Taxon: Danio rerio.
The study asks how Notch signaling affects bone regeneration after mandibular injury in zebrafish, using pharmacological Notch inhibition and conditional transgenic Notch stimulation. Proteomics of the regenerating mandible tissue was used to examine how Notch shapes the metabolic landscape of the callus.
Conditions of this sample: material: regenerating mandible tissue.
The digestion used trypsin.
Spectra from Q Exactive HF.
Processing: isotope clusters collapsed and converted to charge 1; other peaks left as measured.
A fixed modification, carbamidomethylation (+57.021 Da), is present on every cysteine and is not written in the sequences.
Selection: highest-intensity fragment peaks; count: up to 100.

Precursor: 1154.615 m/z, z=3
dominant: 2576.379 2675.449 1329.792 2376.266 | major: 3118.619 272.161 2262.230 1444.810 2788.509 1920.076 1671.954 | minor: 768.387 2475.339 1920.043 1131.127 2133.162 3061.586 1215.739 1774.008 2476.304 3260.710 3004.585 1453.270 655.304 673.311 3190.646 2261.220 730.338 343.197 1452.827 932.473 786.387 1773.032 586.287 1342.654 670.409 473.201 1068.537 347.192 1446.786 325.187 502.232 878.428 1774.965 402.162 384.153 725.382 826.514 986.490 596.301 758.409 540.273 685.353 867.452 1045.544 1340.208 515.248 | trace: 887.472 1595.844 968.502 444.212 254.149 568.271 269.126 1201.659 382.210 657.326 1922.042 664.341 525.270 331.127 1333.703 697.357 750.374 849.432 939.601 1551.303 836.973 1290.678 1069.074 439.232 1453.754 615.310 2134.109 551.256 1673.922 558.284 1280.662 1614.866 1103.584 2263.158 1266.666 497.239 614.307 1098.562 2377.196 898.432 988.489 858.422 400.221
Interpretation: SIAAGGTDIVTVDGANVFTGGLN[+0.9840]NYLLRPIIAEK via the M+1 peak - 90%
Modifications: deamidation on N23 | Molecular formula: C154H250N40O50 | Monoisotopic mass: 3459.8249 Da | Intensity explained: 69% | Precursor neutral mass: 3460.823 Da (M+1 peak) | Order not shown by the fragments: S1-I2, G14-A15, N16-V17, F18-T19, G20-L22, Y25-L26, P29-I31, A32-K34
Identified fragments: y3 at 347.192, y6 at 670.409, y7 at 826.514, y8 at 939.601, y10 at 1215.739, y11 at 1329.792, y12 at 1444.810, y15 at 1671.954, y17 at 1920.043, y19 at 2133.162, y21 at 2261.220, y21^2 at 1131.127, y22 at 2376.266, y23 at 2475.339, y24 at 2576.379, y25 at 2675.449, y26 at 2788.509, y28 at 3004.585, y29 at 3061.586, y30 at 3118.619, y32 at 3260.710, b3 at 272.161, b4 at 343.197, b5 at 400.221, b7 at 558.284, b8 at 673.311, b9 at 786.387, y30-NH3^2 at 1551.303, b3-H2O at 254.149, b4-H2O at 325.187, b5-H2O at 382.210, b6-H2O at 439.232, b7-H2O at 540.273, b8-H2O at 655.304, b9-H2O at 768.387, b10-H2O at 867.452, b11-H2O at 968.502, int. GGTD at 331.127, y21 M+1 at 2262.230